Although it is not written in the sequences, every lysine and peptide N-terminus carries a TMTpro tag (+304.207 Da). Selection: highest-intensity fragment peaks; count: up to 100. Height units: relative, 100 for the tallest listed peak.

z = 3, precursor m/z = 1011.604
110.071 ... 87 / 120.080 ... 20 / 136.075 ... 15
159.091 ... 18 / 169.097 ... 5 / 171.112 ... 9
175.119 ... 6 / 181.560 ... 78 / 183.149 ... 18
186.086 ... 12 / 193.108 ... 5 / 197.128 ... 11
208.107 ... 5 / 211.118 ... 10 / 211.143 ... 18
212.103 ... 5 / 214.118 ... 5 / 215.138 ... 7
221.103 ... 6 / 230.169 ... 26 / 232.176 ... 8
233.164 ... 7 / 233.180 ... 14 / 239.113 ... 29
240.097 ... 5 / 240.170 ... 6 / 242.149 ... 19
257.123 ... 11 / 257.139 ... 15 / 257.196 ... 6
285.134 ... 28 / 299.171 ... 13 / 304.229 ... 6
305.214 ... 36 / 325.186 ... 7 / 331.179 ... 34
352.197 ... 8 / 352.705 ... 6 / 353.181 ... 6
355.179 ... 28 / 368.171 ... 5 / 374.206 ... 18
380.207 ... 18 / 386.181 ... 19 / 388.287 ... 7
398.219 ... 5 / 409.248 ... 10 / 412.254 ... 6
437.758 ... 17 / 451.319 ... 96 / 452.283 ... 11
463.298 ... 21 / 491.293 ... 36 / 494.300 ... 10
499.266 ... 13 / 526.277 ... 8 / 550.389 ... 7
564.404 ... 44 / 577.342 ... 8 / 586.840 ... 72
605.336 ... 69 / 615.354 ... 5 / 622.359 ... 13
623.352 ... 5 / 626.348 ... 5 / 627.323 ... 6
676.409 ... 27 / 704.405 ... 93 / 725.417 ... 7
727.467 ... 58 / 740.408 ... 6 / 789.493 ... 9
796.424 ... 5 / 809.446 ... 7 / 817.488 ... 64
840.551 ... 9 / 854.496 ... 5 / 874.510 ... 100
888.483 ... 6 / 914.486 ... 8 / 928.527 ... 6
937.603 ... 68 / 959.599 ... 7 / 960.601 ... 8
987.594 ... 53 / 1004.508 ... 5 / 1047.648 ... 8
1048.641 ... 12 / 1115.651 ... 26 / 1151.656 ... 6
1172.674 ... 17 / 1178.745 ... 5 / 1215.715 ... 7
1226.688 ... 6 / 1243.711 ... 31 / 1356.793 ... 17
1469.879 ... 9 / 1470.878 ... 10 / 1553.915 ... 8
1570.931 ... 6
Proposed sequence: WNVLGLQGALLTHFLQPIYLK, very strong
PTMs: only the fixed ones
Formula: C134[13C]14H232N30[15N]4O33
Theoretical neutral mass: 3031.7872 Da
Share of listed intensity explained: 73%
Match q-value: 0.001
From protein: Double-stranded RNA-specific adenosine deaminase (ADAR, P55265)
Residues: 1043-1063
Organism: Homo sapiens
Measured neutral mass: 3031.790 Da
Stretches of unproven order: L15-Q16
Peak labels: 110.071 = immonium H, 120.080 = immonium F, 136.075 = immonium Y, 159.091 = immonium W, 171.112 = internal-LG, 183.149 = internal-PI-CO, 186.086 = internal-QG, 197.128 = internal-LT-H2O, 211.118 = internal-TH-CO, 211.143 = internal-PI, 214.118 = internal-NV, 215.138 = internal-LT, 221.103 = internal-TH-H2O, 239.113 = internal-TH, 242.149 = internal-LQ, 257.123 = internal-QGA, 257.139 = internal-HF-CO, 285.134 = internal-HF, 299.171 = internal-GLQ, 305.214 = tag ion, 352.197 = internal-LTH, 368.171 = internal-THF-H2O, 374.206 = internal-PIY, 386.181 = internal-THF, 398.219 = internal-HFL, 412.254 = internal-LGLQ, 451.319 = y1, 452.283 = internal-LQPI, 463.298 = a1, 491.293 = b1, 499.266 = internal-LTHF, 526.277 = internal-HFLQ, 564.404 = y2, 577.342 = a2, 605.336 = b2, 676.409 = a3, 704.405 = b3, 727.467 = y3, 789.493 = a4, 817.488 = b4, 840.551 = y4, 854.496 = b13(2+), 874.510 = b5, 937.603 = y5, 959.599 = a6, 960.601 = a6 isotope, 987.594 = b6, 1048.641 = y6-NH3, 1115.651 = b7, 1172.674 = b8, 1178.745 = y7, 1215.715 = a9, 1226.688 = b9-NH3, 1243.711 = b9, 1356.793 = b10, 1469.879 = b11, 1470.878 = b11 isotope, 1570.931 = b12

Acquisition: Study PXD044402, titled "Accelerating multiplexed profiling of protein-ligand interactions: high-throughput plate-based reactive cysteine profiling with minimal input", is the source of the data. Derived from Homo sapiens. Conditions of this sample: strain: HEK293T; material: cell lysate; extract: DBIA-labelled cysteine peptides, streptavidin enrichment. Digestion enzyme: trypsin. MS/MS on Orbitrap Eclipse, fragmentation by HCD.